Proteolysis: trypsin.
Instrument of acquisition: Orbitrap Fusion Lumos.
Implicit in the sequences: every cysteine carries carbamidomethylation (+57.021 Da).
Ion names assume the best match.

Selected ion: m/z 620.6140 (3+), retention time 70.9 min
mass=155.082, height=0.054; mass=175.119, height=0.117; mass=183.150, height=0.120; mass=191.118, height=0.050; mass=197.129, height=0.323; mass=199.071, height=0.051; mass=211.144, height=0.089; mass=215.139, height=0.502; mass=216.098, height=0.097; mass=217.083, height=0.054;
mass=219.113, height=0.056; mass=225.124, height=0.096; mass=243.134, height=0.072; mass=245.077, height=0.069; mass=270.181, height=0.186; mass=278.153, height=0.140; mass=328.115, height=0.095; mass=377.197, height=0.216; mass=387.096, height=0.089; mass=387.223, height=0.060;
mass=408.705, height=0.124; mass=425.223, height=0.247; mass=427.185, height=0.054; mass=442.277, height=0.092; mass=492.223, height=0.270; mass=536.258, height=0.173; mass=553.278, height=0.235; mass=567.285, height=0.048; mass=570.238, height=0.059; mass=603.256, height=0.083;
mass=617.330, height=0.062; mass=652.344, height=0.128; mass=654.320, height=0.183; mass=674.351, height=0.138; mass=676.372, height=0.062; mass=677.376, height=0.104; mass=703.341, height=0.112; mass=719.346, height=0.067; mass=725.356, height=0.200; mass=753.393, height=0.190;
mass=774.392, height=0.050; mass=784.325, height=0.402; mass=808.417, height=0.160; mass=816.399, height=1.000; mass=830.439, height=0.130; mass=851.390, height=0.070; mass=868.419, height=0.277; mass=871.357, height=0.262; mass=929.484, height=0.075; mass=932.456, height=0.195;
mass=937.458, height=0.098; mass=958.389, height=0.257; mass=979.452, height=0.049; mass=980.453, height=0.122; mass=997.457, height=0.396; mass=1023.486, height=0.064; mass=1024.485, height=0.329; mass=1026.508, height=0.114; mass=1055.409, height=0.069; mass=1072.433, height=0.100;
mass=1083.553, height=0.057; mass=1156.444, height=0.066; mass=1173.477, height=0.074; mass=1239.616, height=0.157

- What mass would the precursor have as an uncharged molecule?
  (m/z − 1.00728) × 3 = 1858.820 Da.

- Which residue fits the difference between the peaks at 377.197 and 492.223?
  The distance between the peaks is 115.026, which fits the residue mass of aspartate (D), 115.027.

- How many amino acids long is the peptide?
  It contains 17 residues.

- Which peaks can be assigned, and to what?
  175.119 (y1 +R) | 377.197 (y3 +MA) | 492.223 (y4 +D) | 784.325 (y6 +YE) | 871.357 (y7 +S) | 958.389 (y8 +S) | 1072.433 (y9 +N) | 1173.477 (y10 +T) | 270.181 (b3 +VGL) | 603.256 (y5-H2O) | 427.185 (y7-H2O 2+) | 1055.409 (y9-NH3) | 1156.444 (y10-NH3)

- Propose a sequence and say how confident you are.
  VGLIGSCTNSSYEDMAR
Chance of being right: 0.99
Another precursor seems to contribute: ASGPLPNLGEMR [z=2] - 216.098 (b3) | 719.346 (y6) | 816.399 (y7) | 929.484 (y8) | 1083.553 (y10)